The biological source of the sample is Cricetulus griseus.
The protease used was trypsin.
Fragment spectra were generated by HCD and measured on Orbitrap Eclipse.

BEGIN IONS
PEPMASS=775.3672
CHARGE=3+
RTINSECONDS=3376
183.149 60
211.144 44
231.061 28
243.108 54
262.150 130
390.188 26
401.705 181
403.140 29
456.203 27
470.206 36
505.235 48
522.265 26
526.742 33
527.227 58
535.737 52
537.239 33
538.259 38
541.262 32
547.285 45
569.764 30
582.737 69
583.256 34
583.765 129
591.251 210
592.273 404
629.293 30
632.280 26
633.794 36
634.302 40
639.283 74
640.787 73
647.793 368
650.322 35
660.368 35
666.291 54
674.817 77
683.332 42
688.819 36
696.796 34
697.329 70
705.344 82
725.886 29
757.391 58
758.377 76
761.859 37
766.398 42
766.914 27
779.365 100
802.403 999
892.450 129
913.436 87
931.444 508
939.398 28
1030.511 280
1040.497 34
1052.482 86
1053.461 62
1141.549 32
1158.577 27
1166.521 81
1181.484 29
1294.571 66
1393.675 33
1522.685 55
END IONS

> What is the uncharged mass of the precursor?
M = (m/z − 1.00728) × 3 = 2323.080 Da.

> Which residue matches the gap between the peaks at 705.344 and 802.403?
The interval measures 97.059 and matches proline (P), residue mass 97.053.

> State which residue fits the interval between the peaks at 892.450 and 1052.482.
Between the peaks lies a gap of 160.032, matching cysteine (C) with carbamidomethylation, for which the residue mass is 160.031.

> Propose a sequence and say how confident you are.
IPSSHQELC[Carbamidomethyl]NQVEPLSQDSR
Certainty: secure, 99%
Next best: nothing close

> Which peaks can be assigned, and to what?
183.15 [a2], 211.14 [b2], 243.11 [int NQ], 262.15 [y2], 390.19 [b7++], 401.71 [y7++], 403.14 [int C[Carbamidomethyl]NQ], 505.24 [y4], 522.27 [b5], 526.74 [b9++], 537.24 [int PSSHQ], 541.26 [int PLSQD], 583.77 [b10++], 592.27 [y5], 639.28 [b11-NH3++], 647.79 [b11++], 650.32 [b6], 688.82 [b12-NH3++], 697.33 [b12++], 705.34 [y6], 779.37 [b7], 802.40 [y7], 892.45 [b8], 913.44 [y8-H2O], 931.44 [y8], 1030.51 [y9], 1052.48 [b9], 1141.55 [y10-NH3], 1158.58 [y10], 1166.52 [b10], 1294.57 [b11], 1522.69 [b13]

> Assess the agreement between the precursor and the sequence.
The deviation from the calculated m/z of 775.3694 is -2.8 ppm.

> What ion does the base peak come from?
The m/z 802.403 peak is y7, meaning the last 7 residues (PLSQDSR), charge 1+.